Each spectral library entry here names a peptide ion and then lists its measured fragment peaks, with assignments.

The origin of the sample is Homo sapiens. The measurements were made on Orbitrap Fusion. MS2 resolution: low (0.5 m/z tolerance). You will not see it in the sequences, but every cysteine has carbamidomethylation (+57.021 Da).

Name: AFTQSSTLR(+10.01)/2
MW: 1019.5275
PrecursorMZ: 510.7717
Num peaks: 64
101.1 9
102.1 13
104.1 13
110.1 12
119.1 12
120.1 100 immonium F
121.2 8
129.1 9
130.1 8
136.1 19
137.2 27
143.1 25
155.1 12
159.1 13
167.1 7 y1-H2O
173.0 9
185.1 34 y1
187.1 7
191.1 89 a2
192.1 13
195.1 8
199.1 7
201.1 8 b2-H2O
212.1 9
219.1 29 b2
227.1 7
230.1 16
231.1 8
233.1 10
234.1 10
248.1 8
249.1 7
282.1 8
298.1 10 y2
320.1 9 b3
342.2 15
359.1 9
362.5 19
392.5 10
393.2 10
398.3 9
399.3 9 y3
410.2 7
466.3 13
486.3 23 y4
487.3 8 y4+i
503.2 17
555.3 10 y5-H2O
572.5 9
573.3 86 y5
574.2 24 y5+i
632.3 7
683.3 8 y6-H2O
684.3 18
698.3 9
699.4 9
700.5 8
701.4 43 y6
702.3 13 y6+i
758.4 8
801.5 9
802.4 72 y7
803.4 28 y7+i
812.3 9
Conf.: 99%

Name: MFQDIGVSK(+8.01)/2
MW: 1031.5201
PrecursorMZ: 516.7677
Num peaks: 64
101.1 24
104.1 59
110.1 10
120.1 64 immonium F
129.1 12
132.1 9
136.1 29
137.1 39 y1-H2O
141.1 9
155.1 30 y1
157.1 10
159.1 11
165.1 8
173.1 9
177.1 9
185.1 15
187.1 8
199.1 12
200.1 20
201.1 12
206.1 36
217.1 13
221.1 74
222.1 14
224.1 8 y2-H2O
242.1 38 y2
244.1 16
249.1 10
251.1 100 a2
252.1 15
266.1 9
276.1 8
279.1 8 b2
284.1 9
286.1 9
316.1 15
341.2 9 y3
355.1 16
357.1 10
391.2 13
396.2 11
397.2 18
398.2 36 y4
468.2 17
496.2 8
511.3 30 y5
512.3 8 y5+i
513.1 8
567.3 8
596.3 8
626.3 29 y6
627.3 9 y6+i
632.3 10
683.4 9
736.3 8 y7-H2O
737.3 32 y7-NH3
738.3 14 y7-NH3+i
754.4 25 y7
755.3 11 y7+i
783.4 22
784.4 10
804.4 9
901.5 20 y8
902.5 11 y8+i
Conf.: 99%

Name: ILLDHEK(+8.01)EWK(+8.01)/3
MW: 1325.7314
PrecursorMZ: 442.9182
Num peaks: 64
120.1 14
129.1 12
130.1 14
136.0 23
137.1 100 y1-H2O
155.0 52 y1
156.0 11
157.1 12
159.1 30 immonium W
170.0 11
175.1 24
183.1 13
185.1 18
199.1 82 a2
200.2 16
201.1 22
215.1 11
225.2 12
227.2 20 b2
248.1 15
253.1 25
267.1 21
274.2 23
296.1 15
324.2 15
341.2 56 y2
342.2 13
345.7 11
348.1 12
366.2 15
367.2 12
382.1 21
387.3 19
395.1 12
425.4 11
427.9 20
436.7 46 y6^2
451.3 12
452.3 17
476.9 11
484.4 12
485.2 12
494.2 22 y7^2 or b8^2
495.2 19
514.2 12
518.4 12
529.3 11
532.3 12
542.0 11
550.7 12
606.3 13 y4
607.4 12
608.3 12
629.2 20
631.3 13
659.4 12
718.3 11
735.5 20 y5
742.2 13
743.3 11
855.4 12
872.4 17 y6
873.4 17
987.4 20 y7
Conf.: 99%

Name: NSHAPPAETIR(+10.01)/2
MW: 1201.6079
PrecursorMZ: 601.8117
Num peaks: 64
110.2 6 immonium H
120.1 9
129.1 23
136.0 9
137.1 14
155.0 6
175.1 12
181.1 6
185.1 17 y1
209.1 20
225.1 6
226.1 5
240.1 10
286.0 6
291.1 8
301.1 7
303.0 10
304.0 7
321.1 11 b3-H2O
322.1 13 b3-NH3
339.1 23 b3
358.0 5
382.1 8
393.2 6 b4-NH3
395.4 5
397.4 14 y7^2
399.2 5 y3
410.2 11 b4
424.3 5
487.3 7
501.2 6
528.1 8
536.7 9
544.8 6 y10^2
558.3 8
563.5 5
570.2 8
571.2 7
574.5 6
580.3 12
583.0 6
584.0 11
585.1 7
592.5 15
593.4 10
595.9 6
597.1 5
599.3 5 y5
616.3 6
696.4 8 y6
720.5 5
753.4 7
775.4 9 y7-H2O
792.4 6
793.4 100 y7
794.4 30 y7+i
831.3 10
832.3 6
864.4 22 y8
865.4 13 y8+i
902.5 6
944.4 14
945.4 6
962.4 6
Conf.: 99%

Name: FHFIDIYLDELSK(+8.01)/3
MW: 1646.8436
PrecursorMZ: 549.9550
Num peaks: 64
136.2 47 immonium Y
137.0 46
155.0 20 y1
173.1 7
183.0 7
185.2 9
201.1 15
217.0 8 b3^2
224.1 15
226.0 11
229.1 25
233.1 13
242.1 53 y2
245.0 25
249.1 23
257.1 17 a2
258.1 8
259.1 7
261.2 7
268.1 20
285.1 100 b2
286.1 16
318.2 12
330.2 8
355.2 26 y3
357.1 7 y6^2
358.1 33
359.1 14
376.0 10
392.1 8
432.2 46 b3
433.2 13 b3+i
445.3 8
447.3 6
448.2 7
466.3 10 y4-H2O
484.3 21 y4
485.2 10
513.2 21
514.2 12
543.3 25
544.3 18
545.2 18
546.2 9
581.2 7
598.4 7
599.3 75 y5
600.4 21 y5+i
626.3 13
642.3 10 b5-H2O
660.3 82 b5
661.3 34 b5+i
662.3 8
711.3 7
712.4 76 y6
713.3 23 y6+i
728.3 7
745.4 15
773.4 52 b6
774.3 21 b6+i
775.4 9
875.4 27 y7
876.4 9 y7+i
936.4 11 b7
Conf.: 99%

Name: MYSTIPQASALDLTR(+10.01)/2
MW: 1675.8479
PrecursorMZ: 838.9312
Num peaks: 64
155.1 3
157.1 3
159.0 3
171.1 4
185.1 9 y1
186.1 4
187.0 4
199.1 3
201.0 3
222.0 3
226.1 6
245.0 3
267.0 17 a2
268.1 3
284.1 6
286.1 3 y2
295.1 16 b2
297.1 3
300.1 3
302.2 3
316.1 6
325.3 3
334.0 5
335.1 3
357.1 4
363.2 3
364.1 6 b3-H2O
382.1 3 b3
399.2 12 y3
428.2 3
439.1 3
447.1 15
448.1 4
456.2 4
465.1 12 b4-H2O
466.1 3
490.2 3
533.3 4
541.3 6 y10^2
560.2 3
578.1 3 b5-H2O
698.4 3 y6
785.4 5 y7
855.3 3
856.4 9 y8
857.3 4 y8+i
984.4 3 y9
1003.4 4
1025.5 3
1063.5 6 y10-H2O
1064.4 3
1074.4 4
1075.5 3
1080.5 7
1081.5 100 y10
1082.5 50 y10+i
1083.4 5
1122.5 8
1123.4 6
1194.7 5 y11
1195.6 3 y11+i
1230.5 4
1295.5 3
1382.6 3 y13
Conf.: 99%